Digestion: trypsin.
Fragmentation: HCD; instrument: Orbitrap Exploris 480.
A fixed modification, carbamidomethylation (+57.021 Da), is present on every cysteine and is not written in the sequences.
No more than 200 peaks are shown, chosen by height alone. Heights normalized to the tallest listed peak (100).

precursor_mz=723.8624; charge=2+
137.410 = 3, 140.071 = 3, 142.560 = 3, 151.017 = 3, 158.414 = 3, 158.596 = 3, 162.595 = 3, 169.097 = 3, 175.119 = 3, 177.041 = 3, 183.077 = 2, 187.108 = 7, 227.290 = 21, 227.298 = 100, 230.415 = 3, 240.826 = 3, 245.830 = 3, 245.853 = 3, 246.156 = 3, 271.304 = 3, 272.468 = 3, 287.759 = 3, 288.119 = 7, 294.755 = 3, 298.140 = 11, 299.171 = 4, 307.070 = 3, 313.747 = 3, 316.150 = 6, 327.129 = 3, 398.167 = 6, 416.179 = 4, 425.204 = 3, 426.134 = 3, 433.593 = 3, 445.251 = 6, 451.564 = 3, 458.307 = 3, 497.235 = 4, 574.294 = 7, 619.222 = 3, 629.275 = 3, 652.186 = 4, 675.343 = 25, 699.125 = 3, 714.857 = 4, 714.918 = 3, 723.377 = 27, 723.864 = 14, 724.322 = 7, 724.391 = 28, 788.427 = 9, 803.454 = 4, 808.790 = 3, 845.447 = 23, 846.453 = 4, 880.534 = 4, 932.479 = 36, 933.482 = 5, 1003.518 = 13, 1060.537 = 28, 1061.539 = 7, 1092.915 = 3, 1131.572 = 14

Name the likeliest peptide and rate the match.
VSEAGASGITEAQAR 99%

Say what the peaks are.
175.119  y1
246.156  y2
445.251  y4
574.294  y5
675.343  y6
788.427  y7
845.447  y8
932.479  y9
1003.518  y10
1060.537  y11
1131.572  y12
187.108  b2
316.150  b3
169.097  b2-H2O
298.140  b3-H2O
497.235  b6-H2O
714.857  precursor-H2O^2
723.864  precursor^2
288.119  int SEA
846.453  y8 13C
933.482  y9 13C
1061.539  y11 13C